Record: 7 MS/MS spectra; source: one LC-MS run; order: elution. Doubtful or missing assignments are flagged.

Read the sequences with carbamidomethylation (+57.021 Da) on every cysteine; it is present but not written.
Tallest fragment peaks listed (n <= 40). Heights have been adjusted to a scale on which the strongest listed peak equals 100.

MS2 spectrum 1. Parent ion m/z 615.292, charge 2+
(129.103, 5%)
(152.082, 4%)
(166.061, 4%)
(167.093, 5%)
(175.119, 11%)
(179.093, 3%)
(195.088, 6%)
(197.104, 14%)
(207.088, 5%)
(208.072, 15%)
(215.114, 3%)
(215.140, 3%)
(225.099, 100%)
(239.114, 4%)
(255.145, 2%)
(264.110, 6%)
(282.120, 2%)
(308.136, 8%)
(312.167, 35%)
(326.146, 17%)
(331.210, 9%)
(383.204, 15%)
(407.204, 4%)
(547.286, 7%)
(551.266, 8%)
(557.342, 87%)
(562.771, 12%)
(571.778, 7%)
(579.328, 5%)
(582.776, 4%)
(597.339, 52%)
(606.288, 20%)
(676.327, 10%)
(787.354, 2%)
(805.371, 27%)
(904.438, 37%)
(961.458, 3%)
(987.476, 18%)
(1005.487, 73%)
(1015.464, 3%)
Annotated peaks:
y1 175.119
y3 331.210
y5 547.286
y6 676.327
y7 805.371
y8 904.438
y9 1005.487
y10^2 571.778
b2 225.099
b3 326.146
y7-H2O 787.354
y9-H2O 987.476
y10-H2O^2 562.771
b2-H2O 207.088
b3-H2O 308.136
b4-H2O 407.204
a2 197.104
prec-H2O^2 606.288
HT internal 239.114
Peptide call: SHTVEESEGVR (99%)
Cleavages seen: 8 of 10
Neutral mass: 1228.569 Da

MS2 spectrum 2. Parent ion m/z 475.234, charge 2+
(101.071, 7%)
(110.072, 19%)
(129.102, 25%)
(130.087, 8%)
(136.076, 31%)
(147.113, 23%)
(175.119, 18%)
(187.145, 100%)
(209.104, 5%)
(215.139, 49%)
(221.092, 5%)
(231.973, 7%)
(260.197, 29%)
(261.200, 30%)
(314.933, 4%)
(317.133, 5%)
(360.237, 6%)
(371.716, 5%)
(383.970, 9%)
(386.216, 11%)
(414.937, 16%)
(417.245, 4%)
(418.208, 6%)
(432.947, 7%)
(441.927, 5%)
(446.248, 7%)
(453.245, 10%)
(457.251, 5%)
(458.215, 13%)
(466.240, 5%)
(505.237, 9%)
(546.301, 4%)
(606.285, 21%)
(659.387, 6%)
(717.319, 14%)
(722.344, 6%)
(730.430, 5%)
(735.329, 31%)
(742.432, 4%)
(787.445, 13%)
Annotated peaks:
y1 147.113
b2 209.104
y1-H2O 129.102
y1-NH3 130.087
Imm-H 110.072
Imm-Y 136.076
Peptide call: HAGLYTCK (65%)
Neutral mass: 948.453 Da

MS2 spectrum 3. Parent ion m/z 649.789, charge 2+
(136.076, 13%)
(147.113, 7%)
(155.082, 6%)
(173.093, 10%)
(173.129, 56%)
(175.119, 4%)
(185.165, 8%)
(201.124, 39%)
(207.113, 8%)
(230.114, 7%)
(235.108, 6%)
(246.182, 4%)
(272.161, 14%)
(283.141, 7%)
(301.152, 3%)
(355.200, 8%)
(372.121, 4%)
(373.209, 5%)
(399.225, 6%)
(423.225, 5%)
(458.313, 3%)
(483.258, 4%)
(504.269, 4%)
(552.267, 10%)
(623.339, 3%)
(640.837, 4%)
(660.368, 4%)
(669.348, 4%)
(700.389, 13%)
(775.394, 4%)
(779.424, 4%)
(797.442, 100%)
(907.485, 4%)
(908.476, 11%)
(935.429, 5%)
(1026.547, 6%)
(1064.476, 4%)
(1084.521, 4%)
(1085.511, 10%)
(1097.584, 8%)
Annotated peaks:
y1 175.119
y4 458.313
y6 660.368
y7 775.394
y8 935.429
y9 1064.476
b2 235.108
a2 207.113
Imm-Y 136.076
Peptide call: YAECDSDGLLR (90%)
Cleavages seen: 6 of 10
Neutral mass: 1297.563 Da
Probably co-isolated: SIATQPPVEEVK (2+, m/z 649.36): y1 147.113, b2 201.124, y2 246.182, b3 272.161, b4 373.209, y4 504.269, y6 700.389, y7 797.442, y9 1026.547, y10 1097.584

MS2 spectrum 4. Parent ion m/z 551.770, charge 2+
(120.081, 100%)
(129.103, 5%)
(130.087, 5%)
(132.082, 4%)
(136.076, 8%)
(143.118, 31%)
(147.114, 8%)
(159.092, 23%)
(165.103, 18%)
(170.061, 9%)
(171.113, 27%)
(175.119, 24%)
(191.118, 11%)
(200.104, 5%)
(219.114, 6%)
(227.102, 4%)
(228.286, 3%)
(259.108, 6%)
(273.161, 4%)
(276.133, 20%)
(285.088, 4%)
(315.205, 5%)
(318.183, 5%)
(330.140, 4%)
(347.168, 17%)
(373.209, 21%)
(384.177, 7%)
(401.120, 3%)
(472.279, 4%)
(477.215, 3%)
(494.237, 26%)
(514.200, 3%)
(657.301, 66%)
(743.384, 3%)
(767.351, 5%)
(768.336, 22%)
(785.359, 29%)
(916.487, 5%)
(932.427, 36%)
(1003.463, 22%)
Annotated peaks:
y1 175.119
y3 347.168
y4 494.237
y5 657.301
y6 785.359
y7 932.427
y8 1003.463
b2 171.113
b3 318.183
y3-NH3 330.140
y6-H2O 767.351
y6-NH3 768.336
y6-H2O^2 384.177
a2 143.118
AF-CO internal 191.118
AF internal 219.114
FQ internal 276.133
Imm-F 120.081
Imm-Y 136.076
Peptide call: VAFQYFGDR (99%)
Cleavages seen: 7 of 8
Neutral mass: 1101.525 Da

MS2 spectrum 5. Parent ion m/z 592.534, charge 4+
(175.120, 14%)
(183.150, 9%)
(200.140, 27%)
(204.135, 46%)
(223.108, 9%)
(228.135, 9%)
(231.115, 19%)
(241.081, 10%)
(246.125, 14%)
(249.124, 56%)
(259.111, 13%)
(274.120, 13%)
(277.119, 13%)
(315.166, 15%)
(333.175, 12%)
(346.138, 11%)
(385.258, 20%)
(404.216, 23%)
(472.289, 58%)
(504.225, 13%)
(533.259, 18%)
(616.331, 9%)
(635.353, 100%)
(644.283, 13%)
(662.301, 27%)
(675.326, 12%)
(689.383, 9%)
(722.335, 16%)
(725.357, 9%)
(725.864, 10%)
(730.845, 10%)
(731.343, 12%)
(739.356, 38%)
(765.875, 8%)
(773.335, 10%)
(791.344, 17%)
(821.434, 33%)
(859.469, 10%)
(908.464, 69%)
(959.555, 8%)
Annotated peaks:
y2 204.135
y3 333.175
y4 404.216
y5 533.259
y6 662.301
y7 791.344
y13^2 765.875
b2 228.135
b11^2 675.326
b12^2 739.356
y3-H2O 315.166
y6-H2O 644.283
y7-H2O 773.335
b12-NH3^2 730.845
a2 200.140
b12-NH3^2 iso1 731.343
Peptide call: NLEHDLDNIREQVEEEAEGK (99%)
Cleavages seen: 10 of 19
Neutral mass: 2366.107 Da

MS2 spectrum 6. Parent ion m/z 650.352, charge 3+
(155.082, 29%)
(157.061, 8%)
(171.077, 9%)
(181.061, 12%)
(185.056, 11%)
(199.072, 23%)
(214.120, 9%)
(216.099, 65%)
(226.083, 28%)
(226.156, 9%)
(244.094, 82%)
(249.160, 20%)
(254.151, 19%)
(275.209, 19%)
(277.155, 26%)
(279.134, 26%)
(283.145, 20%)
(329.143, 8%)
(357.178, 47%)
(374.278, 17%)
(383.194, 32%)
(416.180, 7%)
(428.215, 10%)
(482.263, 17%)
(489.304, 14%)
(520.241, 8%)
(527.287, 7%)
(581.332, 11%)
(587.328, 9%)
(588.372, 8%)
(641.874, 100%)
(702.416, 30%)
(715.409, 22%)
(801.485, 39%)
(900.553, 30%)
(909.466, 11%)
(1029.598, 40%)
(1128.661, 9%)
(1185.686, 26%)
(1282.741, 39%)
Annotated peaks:
y2 275.209
y3 374.278
y4 489.304
y5 588.372
y6 702.416
y7 801.485
y8 900.553
y9 1029.598
y10 1128.661
y11 1185.686
y12 1282.741
y12^2 641.874
y13^2 715.409
b2 244.094
b3 357.178
b4 520.241
b2-H2O 226.083
a2 216.099
PG internal 155.082
VN internal 214.120
LY-CO internal 249.160
PGV internal 254.151
LY internal 277.155
PGVE internal 383.194
VNVD internal 428.215
PGVEV internal 482.263
PGVEVV internal 581.332
Peptide call: NELYFPGVEVVNVDVKK (99%)
Cleavages seen: 14 of 16
Neutral mass: 1948.034 Da

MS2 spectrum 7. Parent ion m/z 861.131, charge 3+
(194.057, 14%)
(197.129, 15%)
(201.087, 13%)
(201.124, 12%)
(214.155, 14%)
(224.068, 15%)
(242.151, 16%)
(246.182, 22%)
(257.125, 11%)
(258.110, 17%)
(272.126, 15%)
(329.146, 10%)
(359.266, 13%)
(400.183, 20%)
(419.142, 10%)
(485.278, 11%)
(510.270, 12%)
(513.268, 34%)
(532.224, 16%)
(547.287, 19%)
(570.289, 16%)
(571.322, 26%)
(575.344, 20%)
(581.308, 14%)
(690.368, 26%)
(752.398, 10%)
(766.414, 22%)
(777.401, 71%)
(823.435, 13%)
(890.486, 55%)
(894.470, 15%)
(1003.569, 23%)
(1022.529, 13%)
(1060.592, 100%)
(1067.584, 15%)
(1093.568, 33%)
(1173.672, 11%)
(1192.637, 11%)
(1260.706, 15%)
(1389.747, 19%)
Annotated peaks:
y2 246.182
y3 359.266
y5 575.344
y6 690.368
y7 777.401
y8 890.486
y9 1003.569
y10 1060.592
y11 1173.672
y12 1260.706
y13 1389.747
b3 272.126
b4 400.183
b5 513.268
b6 570.289
b8 766.414
b9 823.435
b10 894.470
b11 1022.529
b12 1093.568
b13 1192.637
PV internal 197.129
AE internal 201.087
SL internal 201.124
QL-CO internal 214.155
QL internal 242.151
GAQ internal 257.125
EQ internal 258.110
AEQ internal 329.146
SDSE internal 419.142
Peptide call: AAEQLGPVGAQAVESLGLLSDSEIVK (99%)
Cleavages seen: 20 of 25
Neutral mass: 2580.371 Da

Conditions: The sample was obtained from Bombyx mori. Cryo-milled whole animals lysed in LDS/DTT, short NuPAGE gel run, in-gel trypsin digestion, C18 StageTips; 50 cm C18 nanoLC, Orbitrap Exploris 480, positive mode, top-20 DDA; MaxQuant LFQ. Experimental condition: material: whole animal; time: pupa, day 3 post-pupation; stage: pupa. The digest was prepared with trypsin. Spectra were recorded on Orbitrap Exploris 480 using HCD fragmentation.